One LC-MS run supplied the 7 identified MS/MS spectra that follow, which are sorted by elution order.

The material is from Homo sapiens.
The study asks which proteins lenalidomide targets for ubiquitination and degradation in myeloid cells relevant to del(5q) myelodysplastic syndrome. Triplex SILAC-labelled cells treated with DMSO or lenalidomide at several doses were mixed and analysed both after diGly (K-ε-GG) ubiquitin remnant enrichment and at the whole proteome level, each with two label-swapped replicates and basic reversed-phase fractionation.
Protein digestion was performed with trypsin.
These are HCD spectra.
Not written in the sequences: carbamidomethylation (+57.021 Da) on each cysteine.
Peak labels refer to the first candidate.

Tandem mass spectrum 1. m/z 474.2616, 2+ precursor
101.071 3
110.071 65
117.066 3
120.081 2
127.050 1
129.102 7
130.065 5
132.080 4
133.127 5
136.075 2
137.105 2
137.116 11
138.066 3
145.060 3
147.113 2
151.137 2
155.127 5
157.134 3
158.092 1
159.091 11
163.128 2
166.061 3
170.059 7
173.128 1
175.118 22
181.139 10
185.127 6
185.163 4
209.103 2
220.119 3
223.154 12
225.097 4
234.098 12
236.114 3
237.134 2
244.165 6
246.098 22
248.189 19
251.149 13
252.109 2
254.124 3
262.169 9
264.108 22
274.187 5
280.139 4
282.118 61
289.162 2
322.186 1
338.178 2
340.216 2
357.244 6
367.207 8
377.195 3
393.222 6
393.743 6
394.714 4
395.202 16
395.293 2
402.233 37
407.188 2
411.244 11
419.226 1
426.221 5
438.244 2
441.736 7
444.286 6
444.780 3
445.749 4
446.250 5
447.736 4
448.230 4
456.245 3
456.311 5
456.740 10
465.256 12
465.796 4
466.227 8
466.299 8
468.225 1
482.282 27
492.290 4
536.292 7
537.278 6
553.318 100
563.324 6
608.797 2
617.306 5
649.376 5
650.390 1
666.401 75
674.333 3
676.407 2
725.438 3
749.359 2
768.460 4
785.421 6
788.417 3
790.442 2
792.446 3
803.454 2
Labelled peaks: y1 175.118; y2 274.187; y3 411.244; y4 482.282; y5 553.318; y6 666.401; y7 803.454; y7++ 402.233; y8++ 445.749; b2 145.060; b3 282.118; b4 395.202; b6 537.278; b7 674.333; y1-NH3 158.092; y5-NH3 536.292; y6-NH3 649.376; b2-H2O 127.050; b3-H2O 264.108; b4-H2O 377.195; b5-H2O 448.230; a2 117.066; a3 254.124; a4 367.207; parent-H2O++ 465.256; int. LA-CO 157.134; int. LA 185.127; int. AH 209.103; int. HL-CO 223.154; int. SH 225.097; int. HV 237.134; int. HL 251.149; int. AAH 280.139; int. HLA 322.186; int. SHL 338.178; int. HLAA 393.222; imm(H) 110.071; y8++ isotope 446.250
Suggested sequence: GSHLAAHVR
ID confidence: almost certain, 99%

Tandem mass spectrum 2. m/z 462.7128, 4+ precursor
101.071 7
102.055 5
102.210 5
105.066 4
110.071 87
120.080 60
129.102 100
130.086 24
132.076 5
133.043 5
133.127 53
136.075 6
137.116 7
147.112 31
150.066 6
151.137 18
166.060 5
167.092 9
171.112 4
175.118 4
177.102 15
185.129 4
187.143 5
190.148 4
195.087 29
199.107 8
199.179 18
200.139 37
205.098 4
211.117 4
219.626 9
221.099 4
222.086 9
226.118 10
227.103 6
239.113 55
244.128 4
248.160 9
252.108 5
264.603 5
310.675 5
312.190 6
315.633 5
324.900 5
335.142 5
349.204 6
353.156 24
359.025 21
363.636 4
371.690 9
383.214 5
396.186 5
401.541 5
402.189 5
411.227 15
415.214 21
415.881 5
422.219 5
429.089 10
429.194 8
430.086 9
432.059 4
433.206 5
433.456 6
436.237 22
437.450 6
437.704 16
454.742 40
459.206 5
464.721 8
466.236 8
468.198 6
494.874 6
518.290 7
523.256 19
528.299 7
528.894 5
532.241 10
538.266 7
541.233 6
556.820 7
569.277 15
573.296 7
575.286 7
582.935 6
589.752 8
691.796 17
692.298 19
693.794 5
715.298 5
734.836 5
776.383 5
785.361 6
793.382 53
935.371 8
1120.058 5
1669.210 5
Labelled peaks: y1 147.112; y2 248.160; y3 349.204; y4 436.237; y5 573.296; y8 935.371; y8++ 468.198; y9++ 532.241; y10++ 589.752; y12++ 691.796; y15+++ 582.935; y15++++ 437.450; b2 239.113; b3 353.156; b4 466.236; b5 523.256; b7 785.361; y1-H2O 129.102; y1-NH3 130.086; b2-H2O 221.099; b3-H2O 335.142; a2 211.117; int. IGFD 433.206; imm(H) 110.071; imm(F) 120.080; imm(C(cam)) 133.043; y12++ isotope 692.298
Suggested sequence: THNIGFDKDSCHSTTK
ID confidence: almost certain, 99%

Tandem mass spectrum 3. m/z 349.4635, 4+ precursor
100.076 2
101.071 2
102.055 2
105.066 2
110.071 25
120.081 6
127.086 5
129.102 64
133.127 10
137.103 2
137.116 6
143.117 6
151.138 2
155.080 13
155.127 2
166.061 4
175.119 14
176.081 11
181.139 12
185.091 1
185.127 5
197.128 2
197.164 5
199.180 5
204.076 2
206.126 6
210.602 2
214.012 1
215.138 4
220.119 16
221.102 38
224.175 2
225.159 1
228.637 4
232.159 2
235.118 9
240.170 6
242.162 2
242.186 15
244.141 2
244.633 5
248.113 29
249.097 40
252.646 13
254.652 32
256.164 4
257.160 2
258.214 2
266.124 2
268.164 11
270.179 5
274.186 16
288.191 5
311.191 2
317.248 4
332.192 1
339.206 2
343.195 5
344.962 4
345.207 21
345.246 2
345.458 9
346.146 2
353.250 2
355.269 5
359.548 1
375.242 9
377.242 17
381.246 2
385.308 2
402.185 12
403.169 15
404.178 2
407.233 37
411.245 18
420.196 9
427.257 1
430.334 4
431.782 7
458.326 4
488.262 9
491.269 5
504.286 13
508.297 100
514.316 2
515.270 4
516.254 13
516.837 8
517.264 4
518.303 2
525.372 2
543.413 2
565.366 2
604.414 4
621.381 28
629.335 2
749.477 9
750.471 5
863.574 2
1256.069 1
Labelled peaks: y1 175.119; y2 274.186; y3 411.245; y3++ 206.126; y4 508.297; y4++ 254.652; y5 621.381; y5++ 311.191; y6 749.477; y6++ 375.242; y7++ 431.782; y7+++ 288.191; y9++ 516.837; y10++ 565.366; y10+++ 377.242; b2 266.124; b4 420.196; b4++ 210.602; y2-NH3 257.160; y4-NH3 491.269; b2-H2O 248.113; b2-NH3 249.097; b3-NH3 346.146; b4-H2O 402.185; b4-NH3 403.169; b5-H2O 515.270; b5-NH3 516.254; b6-NH3 629.335; a1 101.071; parent-H2O++++ 344.962; parent-NH3++++ 345.207; int. PG-CO 127.086; int. PG 155.080; int. HP 235.118; int. LK 242.186; int. PGI 268.164; int. ILK 355.269; int. PGIL 381.246; imm(H) 110.071; parent-NH3++++ isotope 345.458
Suggested sequence: QHPGILKLPHVR
ID confidence: almost certain, 99%

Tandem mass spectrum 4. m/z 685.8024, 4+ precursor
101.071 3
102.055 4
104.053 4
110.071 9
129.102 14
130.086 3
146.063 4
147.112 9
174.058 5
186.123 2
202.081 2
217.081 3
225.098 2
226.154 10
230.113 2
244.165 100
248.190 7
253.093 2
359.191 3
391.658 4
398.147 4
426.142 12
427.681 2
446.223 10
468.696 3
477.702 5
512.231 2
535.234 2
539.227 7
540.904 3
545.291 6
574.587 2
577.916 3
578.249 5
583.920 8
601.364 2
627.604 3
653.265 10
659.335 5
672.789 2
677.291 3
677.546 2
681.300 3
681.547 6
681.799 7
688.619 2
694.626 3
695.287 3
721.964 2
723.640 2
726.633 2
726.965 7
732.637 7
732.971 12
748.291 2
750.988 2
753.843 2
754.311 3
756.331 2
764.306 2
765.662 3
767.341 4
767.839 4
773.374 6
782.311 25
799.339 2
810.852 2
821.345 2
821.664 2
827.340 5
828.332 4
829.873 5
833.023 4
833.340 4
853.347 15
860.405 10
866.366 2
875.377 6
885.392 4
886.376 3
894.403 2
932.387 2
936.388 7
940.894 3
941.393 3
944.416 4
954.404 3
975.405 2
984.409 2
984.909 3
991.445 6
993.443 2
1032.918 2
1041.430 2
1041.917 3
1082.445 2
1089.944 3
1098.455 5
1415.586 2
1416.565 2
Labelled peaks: y1 147.112; y2 244.165; y3 359.191; y4 446.223; y5 545.291; y6 659.335; y7 773.374; y8 860.405; y9 991.445; y12++ 672.789; y15++ 829.873; y17++ 944.416; b1 174.058; b3 426.142; b4 539.227; b5 653.265; b6 782.311; b6++ 391.658; b7 853.347; b8 954.404; b8++ 477.702; b9 1082.445; b13++ 767.341; b14++ 810.852; b14+++ 540.904; b15++ 875.377; b15+++ 583.920; b16++ 940.894; b16+++ 627.604; b17++ 984.409; b18++ 1041.430; b18+++ 694.626; b19++ 1098.455; b19+++ 732.637; b20+++ 765.662; b22+++ 833.023; y1-H2O 129.102; y1-NH3 130.086; y2-H2O 226.154; y16-NH3++ 885.392; b6-H2O 764.306; b8-H2O 936.388; b8-H2O++ 468.696; b15-H2O++ 866.366; b16-NH3++ 932.387; b17-H2O++ 975.405; b18-NH3++ 1032.918; b19-NH3++ 1089.944; a1 146.063; a3 398.147; a6 754.311; parent-H2O++++ 681.300; parent-NH3++++ 681.547; int. GK 186.123; int. SN 202.081; int. SE 217.081; int. HS 225.098; int. TQ 230.113; int. DH 253.093; imm(Q) 101.071; imm(E) 102.055; imm(M) 104.053; imm(H) 110.071; parent-NH3++++ isotope 681.799; b19+++ isotope 732.971; b13++ isotope 767.839; b16++ isotope 941.393; b17++ isotope 984.909
Suggested sequence: [+42.0106]-MDHLNEATQGKEHSEMSNNVSDPK
ID confidence: almost certain, 99%

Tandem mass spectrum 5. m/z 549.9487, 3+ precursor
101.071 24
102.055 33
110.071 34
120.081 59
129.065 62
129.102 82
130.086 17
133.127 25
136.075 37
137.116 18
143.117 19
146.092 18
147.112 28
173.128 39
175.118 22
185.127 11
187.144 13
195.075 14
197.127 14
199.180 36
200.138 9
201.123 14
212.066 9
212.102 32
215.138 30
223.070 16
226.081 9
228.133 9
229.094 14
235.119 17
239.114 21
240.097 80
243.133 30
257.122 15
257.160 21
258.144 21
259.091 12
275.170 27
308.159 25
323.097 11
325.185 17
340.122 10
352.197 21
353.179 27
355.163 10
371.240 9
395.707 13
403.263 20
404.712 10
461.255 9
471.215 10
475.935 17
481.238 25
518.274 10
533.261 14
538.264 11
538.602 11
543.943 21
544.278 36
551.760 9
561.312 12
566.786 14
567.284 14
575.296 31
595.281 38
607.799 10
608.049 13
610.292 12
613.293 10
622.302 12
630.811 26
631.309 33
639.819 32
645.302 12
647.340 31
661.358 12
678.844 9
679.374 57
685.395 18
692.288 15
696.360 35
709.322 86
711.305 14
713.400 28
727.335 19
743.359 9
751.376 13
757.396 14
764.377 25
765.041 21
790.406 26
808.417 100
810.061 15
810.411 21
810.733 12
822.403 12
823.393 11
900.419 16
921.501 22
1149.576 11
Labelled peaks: y1 147.112; y2 275.170; y3 403.263; y5 679.374; y6 808.417; y6++ 404.712; y7 921.501; y7++ 461.255; y8++ 518.274; y9 1149.576; y9++ 575.296; y10++ 639.819; y11++ 696.360; b2 257.122; b5 613.293; b6 727.335; y1-H2O 129.102; y1-NH3 130.086; y2-H2O 257.160; y2-NH3 258.144; y5-H2O 661.358; y6-H2O 790.406; y6-H2O++ 395.707; y9-NH3++ 566.786; y10-H2O++ 630.811; y10-NH3++ 631.309; b2-H2O 239.114; b2-NH3 240.097; b3-H2O 352.197; b3-NH3 353.179; b4-H2O 481.238; b5-H2O 595.281; b6-H2O 709.322; b7-H2O 822.403; b7-NH3 823.393; a1 101.071; parent-H2O+++ 543.943; int. NL-CO 200.138; int. LE-CO 215.138; int. NL 228.133; int. NN 229.094; int. LE 243.133; int. EE 259.091; int. LENN 471.215; imm(E) 102.055; imm(F) 120.081; parent-H2O+++ isotope 544.278; y9-NH3++ isotope 567.284
Suggested sequence: QQLENNLEEFKQK
ID confidence: almost certain, 99%

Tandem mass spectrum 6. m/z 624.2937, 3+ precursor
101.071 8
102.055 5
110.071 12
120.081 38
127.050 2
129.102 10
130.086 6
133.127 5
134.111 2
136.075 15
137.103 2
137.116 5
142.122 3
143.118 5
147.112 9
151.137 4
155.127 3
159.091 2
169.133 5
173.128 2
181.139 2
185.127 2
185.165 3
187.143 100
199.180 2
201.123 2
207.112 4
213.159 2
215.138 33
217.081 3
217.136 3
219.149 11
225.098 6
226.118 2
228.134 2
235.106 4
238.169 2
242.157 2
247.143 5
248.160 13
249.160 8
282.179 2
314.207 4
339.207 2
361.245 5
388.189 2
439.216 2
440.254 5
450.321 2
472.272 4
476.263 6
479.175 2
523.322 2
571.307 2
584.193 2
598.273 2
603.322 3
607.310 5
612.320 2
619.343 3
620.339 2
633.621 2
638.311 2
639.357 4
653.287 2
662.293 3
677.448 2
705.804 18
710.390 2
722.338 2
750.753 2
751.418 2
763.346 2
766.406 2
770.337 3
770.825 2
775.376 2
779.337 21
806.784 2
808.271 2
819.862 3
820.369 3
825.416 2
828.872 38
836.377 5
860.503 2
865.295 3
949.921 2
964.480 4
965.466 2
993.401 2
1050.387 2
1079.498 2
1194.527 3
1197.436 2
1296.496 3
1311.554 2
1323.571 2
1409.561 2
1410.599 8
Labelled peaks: y1 147.112; y2 248.160; y3 361.245; y5 607.310; y6 722.338; y7 836.377; y8 964.480; y9 1079.498; y10 1194.527; y11 1323.571; y11++ 662.293; y12 1410.599; y12++ 705.804; y13++ 779.337; y14++ 828.872; b2 215.138; b3 314.207; y1-H2O 129.102; y1-NH3 130.086; y11-H2O++ 653.287; y13-H2O++ 770.337; y13-NH3++ 770.825; y14-H2O++ 819.862; a2 187.143; int. IV-CO 185.165; int. FS-CO 207.112; int. IV 213.159; int. SE 217.081; int. VF-CO 219.149; int. FS 235.106; int. VF 247.143; int. FSED 479.175; imm(E) 102.055; imm(F) 120.081; y14-H2O++ isotope 820.369
Suggested sequence: TIVFSEDDKNDMDITK
ID confidence: almost certain, 99%

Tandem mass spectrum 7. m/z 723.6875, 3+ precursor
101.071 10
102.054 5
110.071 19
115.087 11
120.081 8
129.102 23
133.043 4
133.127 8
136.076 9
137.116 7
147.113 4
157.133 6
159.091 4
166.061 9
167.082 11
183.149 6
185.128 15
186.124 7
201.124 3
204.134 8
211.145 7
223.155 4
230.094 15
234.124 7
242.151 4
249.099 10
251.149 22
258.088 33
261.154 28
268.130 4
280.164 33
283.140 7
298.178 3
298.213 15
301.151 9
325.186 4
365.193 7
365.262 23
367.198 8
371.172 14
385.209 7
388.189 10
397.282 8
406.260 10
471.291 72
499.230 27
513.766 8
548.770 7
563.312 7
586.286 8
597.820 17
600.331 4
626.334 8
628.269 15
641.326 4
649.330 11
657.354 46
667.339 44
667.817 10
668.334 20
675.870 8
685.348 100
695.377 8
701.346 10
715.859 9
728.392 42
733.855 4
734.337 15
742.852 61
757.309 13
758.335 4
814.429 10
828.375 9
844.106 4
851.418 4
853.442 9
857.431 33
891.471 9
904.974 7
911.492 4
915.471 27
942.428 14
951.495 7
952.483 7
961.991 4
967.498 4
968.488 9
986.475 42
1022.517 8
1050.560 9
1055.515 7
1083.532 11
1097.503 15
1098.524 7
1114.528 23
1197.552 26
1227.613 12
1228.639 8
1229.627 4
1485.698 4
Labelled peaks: y1 147.113; y2 204.134; y3 261.154; y5 471.291; y6 600.331; y7 657.354; y8 728.392; y9 857.431; y10 986.475; y11 1114.528; y12 1227.613; y14++ 742.852; b3 301.151; b6 586.286; b7 685.348; b9 942.428; b10 1055.515; y1-H2O 129.102; y2-H2O 186.124; y11-NH3 1097.503; y11-H2O++ 548.770; y14-H2O++ 733.855; y14-NH3++ 734.337; b3-H2O 283.140; b7-H2O 667.339; b7-NH3 668.334; int. PL-CO 183.149; int. TV 201.124; int. PL 211.145; int. PC-CO 230.094; int. LQ 242.151; int. PC 258.088; int. PTV-H2O 280.164; int. PTV 298.178; int. PLGG 325.186; int. PCL 371.172; int. SPTV 385.209; int. PCLQ 499.230; imm(Q) 101.071; imm(E) 102.054; imm(C(cam)) 133.043
Suggested sequence: DGKSPTVPCLQEEAGEPLGGK
ID confidence: almost certain, 99%